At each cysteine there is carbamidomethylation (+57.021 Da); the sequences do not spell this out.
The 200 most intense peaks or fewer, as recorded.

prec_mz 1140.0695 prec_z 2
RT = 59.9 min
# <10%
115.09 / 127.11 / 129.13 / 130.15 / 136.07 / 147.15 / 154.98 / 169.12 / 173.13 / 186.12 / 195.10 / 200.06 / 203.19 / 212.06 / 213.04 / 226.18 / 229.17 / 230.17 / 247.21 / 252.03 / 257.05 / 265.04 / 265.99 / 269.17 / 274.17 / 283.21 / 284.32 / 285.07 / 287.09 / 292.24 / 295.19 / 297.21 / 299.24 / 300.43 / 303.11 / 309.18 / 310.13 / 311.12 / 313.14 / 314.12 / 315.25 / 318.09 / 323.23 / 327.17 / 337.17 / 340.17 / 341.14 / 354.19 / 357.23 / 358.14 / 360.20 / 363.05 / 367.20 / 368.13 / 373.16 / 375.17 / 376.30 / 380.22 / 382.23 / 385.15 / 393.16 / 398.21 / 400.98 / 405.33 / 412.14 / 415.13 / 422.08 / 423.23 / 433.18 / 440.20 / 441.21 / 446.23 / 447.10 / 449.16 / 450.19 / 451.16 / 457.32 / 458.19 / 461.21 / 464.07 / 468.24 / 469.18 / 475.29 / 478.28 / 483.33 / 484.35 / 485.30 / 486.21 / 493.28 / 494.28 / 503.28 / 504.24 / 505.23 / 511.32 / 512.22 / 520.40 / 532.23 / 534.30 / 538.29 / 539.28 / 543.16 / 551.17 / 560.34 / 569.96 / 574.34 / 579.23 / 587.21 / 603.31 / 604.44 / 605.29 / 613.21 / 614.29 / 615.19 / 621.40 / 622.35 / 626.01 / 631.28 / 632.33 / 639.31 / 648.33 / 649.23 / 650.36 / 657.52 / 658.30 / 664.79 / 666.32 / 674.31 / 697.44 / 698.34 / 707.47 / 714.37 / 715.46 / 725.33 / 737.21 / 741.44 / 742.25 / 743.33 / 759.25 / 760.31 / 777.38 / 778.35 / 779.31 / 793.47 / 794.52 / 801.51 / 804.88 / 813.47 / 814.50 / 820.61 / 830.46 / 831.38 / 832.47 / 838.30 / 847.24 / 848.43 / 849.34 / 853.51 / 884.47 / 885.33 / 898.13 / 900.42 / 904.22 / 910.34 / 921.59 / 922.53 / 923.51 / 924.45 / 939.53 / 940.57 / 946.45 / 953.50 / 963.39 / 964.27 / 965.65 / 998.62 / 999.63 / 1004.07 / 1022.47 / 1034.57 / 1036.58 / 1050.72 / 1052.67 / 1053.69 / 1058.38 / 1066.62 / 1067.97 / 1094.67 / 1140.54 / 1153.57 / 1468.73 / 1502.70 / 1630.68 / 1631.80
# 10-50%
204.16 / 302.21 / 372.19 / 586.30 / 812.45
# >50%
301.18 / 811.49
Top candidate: AGAGQTYQADYTLQPQTLAPGK
Confidence: 0.99
Modified residues: none
Elemental formula: C100H155N27O34
Mass error: +0.6 ppm
Bond coverage: 18 of 21
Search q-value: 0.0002
Neutral mass: 2278.124 Da
Ions assigned: {"136.07": "immonium Y", "147.15": "y1", "186.12": "y2-H2O", "200.06": "b3", "204.16": "y2", "257.05": "b4", "283.21": "y3-H2O", "301.18": "y3", "354.19": "y4-H2O", "357.23": "a5", "368.13": "b5-NH3", "372.19": "y4", "373.16": "y4 iso1", "385.15": "b5", "458.19": "a6", "485.30": "y5", "586.30": "y6", "587.21": "y6 iso1", "631.28": "b7-H2O", "632.33": "b7-NH3", "649.23": "b7", "714.37": "y7", "759.25": "b8-H2O", "777.38": "b8", "778.35": "b8 iso1", "793.47": "y8-H2O", "811.49": "y8", "812.45": "y8 iso1", "830.46": "b9-H2O", "848.43": "b9", "849.34": "b9 iso1", "922.53": "y9-NH3", "923.51": "y9-NH3 iso1", "939.53": "y9", "940.57": "y9 iso1", "946.45": "b10-NH3", "963.39": "b10", "964.27": "b10 iso1", "1034.57": "y10-H2O", "1052.67": "y10", "1053.69": "y10 iso1", "1153.57": "y11"}

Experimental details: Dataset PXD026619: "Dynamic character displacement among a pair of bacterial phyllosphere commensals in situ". The study's record names Rhizobium sp. Leaf68 and Sphingomonas sp. Leaf257. Digestion protease: trypsin. Fragmentation by HCD; spectra measured on Orbitrap Fusion. The fragment scans are low resolution (about ±0.5 m/z).